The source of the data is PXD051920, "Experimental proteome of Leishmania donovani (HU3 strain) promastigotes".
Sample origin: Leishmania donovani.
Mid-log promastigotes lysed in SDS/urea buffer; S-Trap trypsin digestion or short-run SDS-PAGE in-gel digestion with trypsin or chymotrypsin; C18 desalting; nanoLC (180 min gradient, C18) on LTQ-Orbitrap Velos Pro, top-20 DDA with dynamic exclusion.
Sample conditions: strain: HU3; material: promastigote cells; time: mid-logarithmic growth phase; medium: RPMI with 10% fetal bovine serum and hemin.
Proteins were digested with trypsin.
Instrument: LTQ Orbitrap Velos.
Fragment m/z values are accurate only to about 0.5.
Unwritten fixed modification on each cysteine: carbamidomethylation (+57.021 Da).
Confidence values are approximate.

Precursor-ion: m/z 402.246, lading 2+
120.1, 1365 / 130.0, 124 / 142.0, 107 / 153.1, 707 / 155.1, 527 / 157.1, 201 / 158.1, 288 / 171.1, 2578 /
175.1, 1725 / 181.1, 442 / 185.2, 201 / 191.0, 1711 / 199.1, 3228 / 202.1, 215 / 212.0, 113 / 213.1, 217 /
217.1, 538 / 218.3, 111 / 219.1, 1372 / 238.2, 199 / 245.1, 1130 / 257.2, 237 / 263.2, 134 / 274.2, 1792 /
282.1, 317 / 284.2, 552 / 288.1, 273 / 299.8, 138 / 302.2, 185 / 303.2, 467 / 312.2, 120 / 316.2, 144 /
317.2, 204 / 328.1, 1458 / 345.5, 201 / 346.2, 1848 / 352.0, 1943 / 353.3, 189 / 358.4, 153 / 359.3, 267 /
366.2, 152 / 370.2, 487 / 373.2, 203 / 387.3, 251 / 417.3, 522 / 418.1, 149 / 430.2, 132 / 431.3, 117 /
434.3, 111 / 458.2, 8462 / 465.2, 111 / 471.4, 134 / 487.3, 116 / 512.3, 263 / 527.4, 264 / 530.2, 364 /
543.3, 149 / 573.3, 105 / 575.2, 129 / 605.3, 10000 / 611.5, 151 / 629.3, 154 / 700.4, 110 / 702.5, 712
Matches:
- TPFALVR, 99%
Formula: C38H62N10O9
Monoisotopic mass: 802.4701 Da
Explained intensity: 76%
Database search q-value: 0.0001
Protein match: Hypothetical_protein_conserved (CGC20_38965, A0A3Q8IB96)
Ion assignments: 175.1 (y1), 274.2 (y2), 387.3 (y3), 458.2 (y4), 605.3 (y5), 303.2 (y5^2), 702.5 (y6), 352.0 (y6^2), 199.1 (b2), 346.2 (b3), 417.3 (b4), 530.2 (b5), 157.1 (y1-18), 158.1 (y1-17), 257.2 (y2-17), 370.2 (y3-17), 181.1 (b2-18), 328.1 (b3-18), 512.3 (b5-18), 171.1 (a2), 120.1 (imm. F), 418.1 (b4 13C)